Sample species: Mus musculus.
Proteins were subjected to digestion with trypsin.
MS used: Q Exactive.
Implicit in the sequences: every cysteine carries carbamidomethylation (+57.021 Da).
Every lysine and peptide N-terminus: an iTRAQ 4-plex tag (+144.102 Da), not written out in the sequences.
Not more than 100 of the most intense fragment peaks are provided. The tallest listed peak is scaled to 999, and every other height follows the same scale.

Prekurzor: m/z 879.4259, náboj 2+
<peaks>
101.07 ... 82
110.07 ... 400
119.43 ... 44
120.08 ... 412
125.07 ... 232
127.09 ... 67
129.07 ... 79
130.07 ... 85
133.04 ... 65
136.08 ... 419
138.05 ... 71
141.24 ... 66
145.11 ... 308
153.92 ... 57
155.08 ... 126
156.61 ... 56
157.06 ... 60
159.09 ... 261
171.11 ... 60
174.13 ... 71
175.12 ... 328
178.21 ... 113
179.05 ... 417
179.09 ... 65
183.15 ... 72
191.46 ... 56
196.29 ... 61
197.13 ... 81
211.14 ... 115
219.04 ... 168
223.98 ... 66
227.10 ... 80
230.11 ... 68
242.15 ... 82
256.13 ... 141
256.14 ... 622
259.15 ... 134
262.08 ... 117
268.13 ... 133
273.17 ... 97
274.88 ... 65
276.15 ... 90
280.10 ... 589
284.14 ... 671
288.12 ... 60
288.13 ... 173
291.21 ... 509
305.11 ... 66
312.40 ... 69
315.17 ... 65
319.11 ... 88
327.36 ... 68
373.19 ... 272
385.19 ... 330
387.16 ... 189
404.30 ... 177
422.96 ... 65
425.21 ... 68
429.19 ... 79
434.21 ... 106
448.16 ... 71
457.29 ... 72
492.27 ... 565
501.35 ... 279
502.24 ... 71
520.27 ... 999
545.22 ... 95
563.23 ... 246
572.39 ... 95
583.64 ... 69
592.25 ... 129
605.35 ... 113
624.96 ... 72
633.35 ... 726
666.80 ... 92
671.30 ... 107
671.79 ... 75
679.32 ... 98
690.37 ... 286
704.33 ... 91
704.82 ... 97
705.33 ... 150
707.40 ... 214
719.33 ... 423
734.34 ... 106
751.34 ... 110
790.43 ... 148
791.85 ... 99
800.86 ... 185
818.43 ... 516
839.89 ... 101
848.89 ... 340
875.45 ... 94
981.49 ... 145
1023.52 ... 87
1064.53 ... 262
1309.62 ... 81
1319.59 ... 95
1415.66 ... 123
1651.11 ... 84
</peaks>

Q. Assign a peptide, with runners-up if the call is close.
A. NNFIGQYTLPWTC
Conf.: near certain, 99%
Also possible: none close

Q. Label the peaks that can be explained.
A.
b3: 520.27
b4: 633.35
y2: 280.10
a3: 492.27
b6: 818.43
immonium Y: 136.08
y1: 179.05
immonium F: 120.08
PWT internal: 385.19
tag ion: 145.11
b5: 690.37
b2: 373.19
b8-H2O: 1064.53
immonium W: 159.09
y4: 563.23
a6: 790.43
b7: 981.49
b1: 259.15
y2-H2O: 262.08
a4: 605.35
y4-H2O: 545.22
immonium Q: 101.07
y3-H2O: 448.16
immonium C(cam): 133.04

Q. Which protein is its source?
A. 1-phosphatidylinositol 4,5-bisphosphate phosphodiesterase delta-4 (Plcd4, Q8K3R3), residues 757 to 769.